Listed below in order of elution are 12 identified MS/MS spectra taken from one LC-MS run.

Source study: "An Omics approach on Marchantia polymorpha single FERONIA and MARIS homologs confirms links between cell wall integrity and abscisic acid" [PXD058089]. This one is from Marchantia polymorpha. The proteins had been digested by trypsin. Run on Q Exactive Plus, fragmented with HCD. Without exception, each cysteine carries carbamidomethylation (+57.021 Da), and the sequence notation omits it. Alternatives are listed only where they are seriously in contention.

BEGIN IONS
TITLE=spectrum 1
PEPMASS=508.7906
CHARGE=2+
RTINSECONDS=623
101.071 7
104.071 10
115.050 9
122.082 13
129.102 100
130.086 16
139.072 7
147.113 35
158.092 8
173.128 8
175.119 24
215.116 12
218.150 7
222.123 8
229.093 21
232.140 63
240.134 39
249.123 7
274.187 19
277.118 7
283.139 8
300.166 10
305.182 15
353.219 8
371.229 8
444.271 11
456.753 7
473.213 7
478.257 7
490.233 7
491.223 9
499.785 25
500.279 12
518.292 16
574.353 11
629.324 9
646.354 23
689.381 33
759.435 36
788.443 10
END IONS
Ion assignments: y1-H2O = 129.102; b2-H2O = 240.134; y7 = 759.435; y1 = 147.113; prec-H2O 2+ = 499.785; y6 = 646.354; y5 = 518.292; y1-NH3 = 130.086; y3 = 305.182; prec-NH3 2+ = 500.279; y8 2+ = 444.271; y6-NH3 = 629.324; b3-H2O = 353.219; b3 = 371.229; y2 = 218.150; Imm-Q = 101.071
Proposed peptide: EKIQNVSAK (prob. 99%)
Mods: none; Calculated mass: 1015.5662 Da; Species: Marchantia polymorpha; Stretches of unproven order: N5-V6

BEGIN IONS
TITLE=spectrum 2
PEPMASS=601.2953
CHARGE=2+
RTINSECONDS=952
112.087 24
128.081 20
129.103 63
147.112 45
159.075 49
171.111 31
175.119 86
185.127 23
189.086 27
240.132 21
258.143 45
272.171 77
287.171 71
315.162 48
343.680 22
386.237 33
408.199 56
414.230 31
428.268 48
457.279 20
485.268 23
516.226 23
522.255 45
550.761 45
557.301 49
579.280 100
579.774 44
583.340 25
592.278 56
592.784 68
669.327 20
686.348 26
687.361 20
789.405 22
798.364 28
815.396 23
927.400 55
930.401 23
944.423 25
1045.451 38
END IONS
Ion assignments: y1 = 175.119; y2 = 272.171; prec-NH3 2+ = 592.784; y6 2+ = 408.199; prec-H2O 2+ = 592.278; y7-NH3 = 927.400; b2 = 159.075; y4 = 557.301; y3 = 428.268; b3 = 258.143; y8 2+ = 522.255; y9 2+ = 550.761; y6-NH3 = 798.364; y5 = 686.348; y7 = 944.423; Imm-R-NH3 = 112.087; b8 = 930.401; y6 = 815.396; b5 = 516.226; y5 2+ = 343.680; b3-H2O = 240.132; y5-NH3 = 669.327
Proposed peptide: TGVEEEERPR (prob. 99%)
Mods: none; Calculated mass: 1200.5735 Da; Stretches of unproven order: none

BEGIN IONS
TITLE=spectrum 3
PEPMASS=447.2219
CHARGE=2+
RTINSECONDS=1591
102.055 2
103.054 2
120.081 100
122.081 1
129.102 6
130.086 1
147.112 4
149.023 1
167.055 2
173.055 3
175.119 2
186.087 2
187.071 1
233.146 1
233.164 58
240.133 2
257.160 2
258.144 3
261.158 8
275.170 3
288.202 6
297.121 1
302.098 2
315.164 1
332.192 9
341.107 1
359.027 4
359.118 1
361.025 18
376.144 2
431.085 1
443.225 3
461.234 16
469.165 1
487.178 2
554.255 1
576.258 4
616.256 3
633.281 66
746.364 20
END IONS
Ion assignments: Imm-F = 120.081; y6 = 633.281; a2 = 233.164; y7 = 746.364; y4 = 461.234; y3 = 332.192; b2 = 261.158; y1-H2O = 129.102; y1 = 147.112; y5 = 576.258; y4-H2O = 443.225; y6-NH3 = 616.256; y2-NH3 = 258.144; int(GD) = 173.055; y2 = 275.170; int(GDE) = 302.098; Imm-E = 102.055; y2-H2O = 257.160; int(GQ) = 186.087; y1-NH3 = 130.086; int(EG) = 187.071; y3-NH3 = 315.164; int(GDEG) = 359.118
Proposed peptide: FLGDEGQK (prob. 99%)
Mods: none; Calculated mass: 892.4290 Da; Stretches of unproven order: none

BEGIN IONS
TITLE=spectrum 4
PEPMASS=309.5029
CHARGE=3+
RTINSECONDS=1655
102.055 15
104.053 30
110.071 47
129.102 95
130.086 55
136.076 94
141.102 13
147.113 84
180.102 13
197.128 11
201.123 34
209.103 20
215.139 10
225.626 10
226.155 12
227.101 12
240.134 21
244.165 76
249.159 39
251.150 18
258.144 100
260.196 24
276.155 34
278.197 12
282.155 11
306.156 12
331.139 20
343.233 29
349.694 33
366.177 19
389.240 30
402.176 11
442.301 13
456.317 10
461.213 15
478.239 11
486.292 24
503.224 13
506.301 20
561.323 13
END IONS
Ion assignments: y2-H2O = 258.144; y1-H2O = 129.102; y1 = 147.113; y1-NH3 = 130.086; Imm-H = 110.071; a2 = 201.123; y2 = 276.155; y6 2+ = 349.694; y3 = 389.240; b3 = 366.177; Imm-E = 102.055; y5 = 561.323
Proposed peptide: DLHATLEK (prob. 99%)
Mods: none; Calculated mass: 925.4869 Da; Species: Marchantia polymorpha; Stretches of unproven order: D1-L2, A4-T5

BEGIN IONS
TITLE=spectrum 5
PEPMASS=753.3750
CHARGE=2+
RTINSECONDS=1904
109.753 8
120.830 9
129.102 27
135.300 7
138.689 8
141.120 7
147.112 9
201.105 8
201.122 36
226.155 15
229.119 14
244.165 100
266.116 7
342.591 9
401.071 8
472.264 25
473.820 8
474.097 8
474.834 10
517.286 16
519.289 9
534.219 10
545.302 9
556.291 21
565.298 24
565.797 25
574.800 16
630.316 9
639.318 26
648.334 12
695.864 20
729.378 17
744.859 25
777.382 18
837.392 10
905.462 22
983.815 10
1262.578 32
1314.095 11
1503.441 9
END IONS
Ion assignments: y2 = 244.165; a2 = 201.122; b10 = 1262.578; y1-H2O = 129.102; y10 2+ = 639.318; y9-H2O 2+ = 565.797; prec-NH3 2+ = 744.859; y7 = 905.462; y11 2+ = 695.864; y6 = 777.382; b6 = 729.378; y9 2+ = 574.800; y8 2+ = 517.286; y2-H2O = 226.155; b2 = 229.119; y5 = 648.334; int(EEFQ) = 534.219; y5-H2O = 630.316; y1 = 147.112; y4 = 519.289
Proposed peptide: DIEDKKEEFQPK (prob. 99%)
Mods: none; Calculated mass: 1504.7409 Da; Species: Marchantia polymorpha; Stretches of unproven order: F9-Q10

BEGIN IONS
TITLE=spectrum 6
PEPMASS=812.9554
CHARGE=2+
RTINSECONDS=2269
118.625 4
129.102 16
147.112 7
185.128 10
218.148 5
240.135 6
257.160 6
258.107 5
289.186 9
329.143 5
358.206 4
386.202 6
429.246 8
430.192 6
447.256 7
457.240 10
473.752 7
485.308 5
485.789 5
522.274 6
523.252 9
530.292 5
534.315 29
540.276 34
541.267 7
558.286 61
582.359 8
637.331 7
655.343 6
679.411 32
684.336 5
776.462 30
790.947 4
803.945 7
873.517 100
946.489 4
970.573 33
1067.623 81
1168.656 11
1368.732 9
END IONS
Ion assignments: y9 = 873.517; y11 = 1067.623; b5 = 558.286; b5-H2O = 540.276; y10 = 970.573; y7 = 679.411; y8 = 776.462; y11 2+ = 534.315; y1-H2O = 129.102; b4 = 457.240; y3 = 289.186; y6 = 582.359; a4 = 429.246; y1 = 147.112; b6-H2O = 637.331; prec-H2O 2+ = 803.945; b9 2+ = 473.752; b10 2+ = 522.274; b2-NH3 = 240.135; b3 = 386.202; b6 = 655.343; b2 = 257.160; int(QEAT) = 430.192; y10 2+ = 485.789; y5 = 485.308; int(QE) = 258.107; a5 = 530.292; int(QEA) = 329.143; y2 = 218.148; b9 = 946.489; a3 = 358.206
Proposed peptide: KQEATPPPPPPPVAAK (prob. 99%)
Mods: none; Calculated mass: 1623.8984 Da; Stretches of unproven order: K1-Q2, P12-V13

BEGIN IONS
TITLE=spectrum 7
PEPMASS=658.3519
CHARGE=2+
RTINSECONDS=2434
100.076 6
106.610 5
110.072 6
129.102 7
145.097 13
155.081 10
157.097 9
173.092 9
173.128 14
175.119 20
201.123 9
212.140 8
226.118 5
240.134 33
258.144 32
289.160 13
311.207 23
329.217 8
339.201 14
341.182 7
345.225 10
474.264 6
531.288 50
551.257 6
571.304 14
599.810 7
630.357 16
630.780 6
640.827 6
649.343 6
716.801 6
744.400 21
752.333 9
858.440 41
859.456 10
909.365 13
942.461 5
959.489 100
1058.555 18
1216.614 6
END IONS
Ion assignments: y9 = 959.489; y5 = 531.288; y8 = 858.440; b3-H2O = 240.134; b3 = 258.144; y7 = 744.400; y1 = 175.119; y10 = 1058.555; y6 = 630.357; y11-H2O 2+ = 571.304; int(TV-CO) = 173.128; b4-H2O = 339.201; y3 = 345.225; int(TV) = 201.123; b2 = 157.097; y12-H2O 2+ = 599.810; a2 = 129.102; y4 = 474.264; prec-H2O 2+ = 649.343; y9-NH3 = 942.461
Proposed peptide: VGTVTNNVGEAVR (prob. 99%)
Mods: none; Calculated mass: 1314.6892 Da; Stretches of unproven order: V1-G2, A11-V12

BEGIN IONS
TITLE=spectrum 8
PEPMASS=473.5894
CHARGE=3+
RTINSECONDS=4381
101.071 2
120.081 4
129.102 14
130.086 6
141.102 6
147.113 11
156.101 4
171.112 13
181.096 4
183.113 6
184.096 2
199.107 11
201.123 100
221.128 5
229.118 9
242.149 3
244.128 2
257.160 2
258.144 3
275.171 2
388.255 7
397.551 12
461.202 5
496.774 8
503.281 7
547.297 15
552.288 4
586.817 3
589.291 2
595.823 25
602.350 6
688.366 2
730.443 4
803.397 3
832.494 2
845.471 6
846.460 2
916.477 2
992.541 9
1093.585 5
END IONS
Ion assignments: a2 = 201.123; y10 2+ = 595.823; y9 2+ = 547.297; y1-H2O = 129.102; int(PT-CO) = 171.112; y10 3+ = 397.551; y1 = 147.113; int(PT) = 199.107; b2 = 229.118; y8 = 992.541; y8 2+ = 496.774; y4 = 503.281; y3 = 388.255; y7 = 845.471; y1-NH3 = 130.086; y5 = 602.350; y9 = 1093.585; int(PTFD) = 461.202; y6 = 730.443; Imm-F = 120.081; int(PT-H2O) = 181.096; y2-NH3 = 258.144; y10-H2O 2+ = 586.817; int(LQ) = 242.149; y2 = 275.171; Imm-Q = 101.071; y2-H2O = 257.160; int(DK) = 244.128; b8 = 916.477; int(PTFDKV) = 688.366
Proposed peptide: DLPTFDKVDLQK (prob. 99%)
Mods: none; Calculated mass: 1417.7453 Da; Stretches of unproven order: D1-L2

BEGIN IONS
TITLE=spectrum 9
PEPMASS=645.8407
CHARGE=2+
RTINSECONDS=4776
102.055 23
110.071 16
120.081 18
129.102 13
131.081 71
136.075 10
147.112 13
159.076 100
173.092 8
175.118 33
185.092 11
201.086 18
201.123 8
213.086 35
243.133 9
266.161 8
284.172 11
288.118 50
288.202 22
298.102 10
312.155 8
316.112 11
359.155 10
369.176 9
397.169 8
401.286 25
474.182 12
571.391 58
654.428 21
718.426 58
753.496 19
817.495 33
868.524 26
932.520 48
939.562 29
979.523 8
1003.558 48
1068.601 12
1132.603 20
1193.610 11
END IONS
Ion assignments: b2 = 159.076; a2 = 131.081; y6 = 718.426; y5 = 571.391; b3 = 288.118; y8 = 932.520; y9 = 1003.558; y1 = 175.118; y7 = 817.495; y9-CH4SO = 939.562; y8-CH4SO = 868.524; y3 = 401.286; Imm-E = 102.055; y2 = 288.202; y6-CH4SO = 654.428; y10 = 1132.603; y7-CH4SO = 753.496; int(AE) = 201.086; b5 = 474.182; y10-CH4SO = 1068.601; int(EAD) = 316.112; b4 = 359.155; int(EAD-H2O) = 298.102; int(AE-CO) = 173.092
Proposed peptide: SAEADVM[+15.9949]GLLLR (prob. 99%)
Mods: oxidation on M7; Calculated mass: 1289.6649 Da; Species: Marchantia polymorpha; Stretches of unproven order: S1-A2, G8-L9

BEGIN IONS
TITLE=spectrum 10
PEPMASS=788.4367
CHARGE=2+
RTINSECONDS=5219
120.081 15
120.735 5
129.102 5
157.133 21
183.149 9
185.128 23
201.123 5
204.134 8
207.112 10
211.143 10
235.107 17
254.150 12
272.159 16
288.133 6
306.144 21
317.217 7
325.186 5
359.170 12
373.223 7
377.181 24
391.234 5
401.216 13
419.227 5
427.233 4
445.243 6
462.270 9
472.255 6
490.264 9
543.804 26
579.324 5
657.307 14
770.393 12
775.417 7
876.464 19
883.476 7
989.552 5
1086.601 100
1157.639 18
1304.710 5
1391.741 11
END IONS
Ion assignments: y10 = 1086.601; y10 2+ = 543.804; b2 = 185.128; a2 = 157.133; int(SFA) = 306.144; y8 = 876.464; y11 = 1157.639; int(SF) = 235.107; b3 = 272.159; Imm-F = 120.081; int(PITSEE) = 657.307; b4-H2O = 401.216; b3-H2O = 254.150; y13 = 1391.741; int(SF-CO) = 207.112; int(PI) = 211.143; int(PI-CO) = 183.149; a5 = 462.270; b5 = 490.264; y2 = 204.134; y7 = 775.417; y3 = 317.217; b5-H2O = 472.255; int(SFA-H2O) = 288.133; b4 = 419.227; y11 2+ = 579.324; int(LS) = 201.123; y12 = 1304.710; a4 = 391.234; y9 = 989.552; y1-H2O = 129.102
Proposed peptide: ALSFAPITSEEILGK (prob. 99%)
Mods: none; Calculated mass: 1574.8556 Da; Species: Marchantia polymorpha; Stretches of unproven order: A1-L2, S9-I12, G14-K15

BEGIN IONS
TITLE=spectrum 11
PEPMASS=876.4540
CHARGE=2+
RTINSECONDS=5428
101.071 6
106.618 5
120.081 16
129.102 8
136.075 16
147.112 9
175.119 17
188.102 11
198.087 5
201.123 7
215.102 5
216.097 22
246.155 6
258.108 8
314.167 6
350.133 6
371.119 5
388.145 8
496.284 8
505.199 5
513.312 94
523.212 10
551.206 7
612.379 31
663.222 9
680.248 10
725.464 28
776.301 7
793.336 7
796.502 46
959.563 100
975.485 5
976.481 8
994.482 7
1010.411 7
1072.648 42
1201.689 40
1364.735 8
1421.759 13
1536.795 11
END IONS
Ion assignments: y9 = 959.563; y5 = 513.312; y8 = 796.502; y10 = 1072.648; y11 = 1201.689; y6 = 612.379; y7 = 725.464; b2 = 216.097; y1 = 175.119; Imm-Y = 136.075; y13 = 1421.759; y14 = 1536.795; a2 = 188.102; a5 = 523.212; b6 = 680.248; b6-NH3 = 663.222; b4 = 388.145; y5-NH3 = 496.284; b7-NH3 = 776.301; b5 = 551.206; b7 = 793.336; b9-NH3 = 1010.411; y2 = 246.155; int(GYE) = 350.133; b2-H2O = 198.087; b4-NH3 = 371.119
Proposed peptide: NTDGYEIYALVPGLAR (prob. 99%)
Mods: none; Calculated mass: 1750.8890 Da; Species: Marchantia polymorpha; Stretches of unproven order: N1-T2, P12-L14

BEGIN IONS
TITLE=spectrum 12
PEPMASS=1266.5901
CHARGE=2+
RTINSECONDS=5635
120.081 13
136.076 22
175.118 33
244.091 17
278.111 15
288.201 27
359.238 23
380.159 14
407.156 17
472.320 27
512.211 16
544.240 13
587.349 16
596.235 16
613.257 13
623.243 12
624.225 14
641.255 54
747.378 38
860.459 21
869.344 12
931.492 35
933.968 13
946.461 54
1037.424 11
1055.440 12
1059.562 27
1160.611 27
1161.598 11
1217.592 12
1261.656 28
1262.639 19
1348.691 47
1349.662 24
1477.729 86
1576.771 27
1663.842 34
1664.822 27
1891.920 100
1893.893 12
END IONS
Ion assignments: y17 = 1891.920; y13 = 1477.729; y17 2+ = 946.461; b5 = 641.255; y12 = 1348.691; y6 = 747.378; y8 = 931.492; y15 = 1663.842; y1 = 175.118; y11 = 1261.656; y2 = 288.201; y9 = 1059.562; y10 = 1160.611; y4 = 472.320; y14 = 1576.771; y3 = 359.238; Imm-Y = 136.076; y7 = 860.459; int(NE) = 244.091; int(YNE) = 407.156; b4 = 512.211; y5 = 587.349; int(YN) = 278.111; b5-NH3 = 624.225; b3-H2O = 380.159; int(PMSVE) = 544.240; Imm-F = 120.081; a5 = 613.257; b9 = 1055.440; b7 = 869.344; b5-H2O = 623.243; b9-H2O = 1037.424
Proposed peptide: FSYNEPMSVESTTQALCDLALR (prob. 99%)
Mods: only the fixed ones; Calculated mass: 2531.1672 Da; Stretches of unproven order: F1-N4, P6-M7